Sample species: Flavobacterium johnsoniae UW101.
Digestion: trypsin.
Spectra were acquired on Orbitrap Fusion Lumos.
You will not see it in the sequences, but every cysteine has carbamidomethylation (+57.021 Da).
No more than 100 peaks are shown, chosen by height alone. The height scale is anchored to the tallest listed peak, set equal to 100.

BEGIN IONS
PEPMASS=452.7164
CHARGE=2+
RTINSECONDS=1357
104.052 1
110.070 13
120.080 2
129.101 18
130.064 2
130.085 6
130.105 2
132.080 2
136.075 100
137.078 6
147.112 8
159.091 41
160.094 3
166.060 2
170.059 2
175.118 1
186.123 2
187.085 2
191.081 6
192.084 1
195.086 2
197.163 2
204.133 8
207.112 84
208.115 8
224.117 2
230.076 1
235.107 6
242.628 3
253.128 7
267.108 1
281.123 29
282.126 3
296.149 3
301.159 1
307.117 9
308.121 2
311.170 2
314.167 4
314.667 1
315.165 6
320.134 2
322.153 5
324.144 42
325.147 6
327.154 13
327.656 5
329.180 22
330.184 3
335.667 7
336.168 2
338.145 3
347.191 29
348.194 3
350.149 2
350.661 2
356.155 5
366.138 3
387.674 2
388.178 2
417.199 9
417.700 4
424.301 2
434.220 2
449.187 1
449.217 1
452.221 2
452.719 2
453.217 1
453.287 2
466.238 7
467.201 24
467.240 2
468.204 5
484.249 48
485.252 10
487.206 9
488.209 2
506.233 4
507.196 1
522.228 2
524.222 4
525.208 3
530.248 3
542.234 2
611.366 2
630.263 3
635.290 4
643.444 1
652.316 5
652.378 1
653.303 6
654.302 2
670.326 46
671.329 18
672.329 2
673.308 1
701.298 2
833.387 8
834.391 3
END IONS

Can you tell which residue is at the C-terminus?
K (lysine).

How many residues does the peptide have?
7 residues long.

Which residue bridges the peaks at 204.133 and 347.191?
The peaks are 143.058 apart, matching glutamate (E) with methylation with residue mass 143.058.

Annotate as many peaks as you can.
y1 +K	147.112
y2 +G	204.133
y3 +E(me)	347.191
y4 +H	484.249
y4++	242.628
y5 +W	670.326
y5++	335.667
y6 +Y	833.387
y6++	417.199
b2 +AY	235.107
b5 +WHE(me)	701.298
y1-H2O	129.101
y1-NH3	130.085
y2-H2O	186.123
y3-H2O	329.180
y4-H2O	466.238
y5-H2O	652.316
y5-NH3	653.303
y5-NH3++	327.154
a2	207.112
a5	673.308
precursor++	452.719
internal HE(me)-CO	253.128
internal HE(me)	281.123
internal WH-CO	296.149
internal HE(me)G-H2O	320.134
internal YW-CO	322.153
internal WH	324.144
internal HE(me)G	338.145
internal YW	350.149
internal WHE(me)	467.201
internal YWH	487.206
internal WHE(me)G	524.222
internal YWHE(me)	630.263
Imm-H	110.070
Imm-Y	136.075
Imm-W	159.091
y1-H2O isotope	130.105
Imm-Y isotope	137.078
Imm-W isotope	160.094
a2 isotope	208.115
internal HE(me) isotope	282.126
internal WH isotope	325.147
y5-NH3++ isotope	327.656
y3-H2O isotope	330.184
y5++ isotope	336.168
y3 isotope	348.194
y6++ isotope	417.700
precursor++ isotope	453.217
y4-H2O isotope	467.240
internal WHE(me) isotope	468.204
y4 isotope	485.252
internal YWH isotope	488.209
y5-NH3 isotope	654.302
y5 isotope	671.329
y5 2nd isotope	672.329
y6 isotope	834.391

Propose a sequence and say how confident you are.
AYWHE(me)GK (0.90)

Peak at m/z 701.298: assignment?
What appears at m/z 701.298 is b5, namely the first 5 residues (AYWHE), charge 1+.

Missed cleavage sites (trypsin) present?
Missed sites: 0.

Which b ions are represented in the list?
b2 and b5.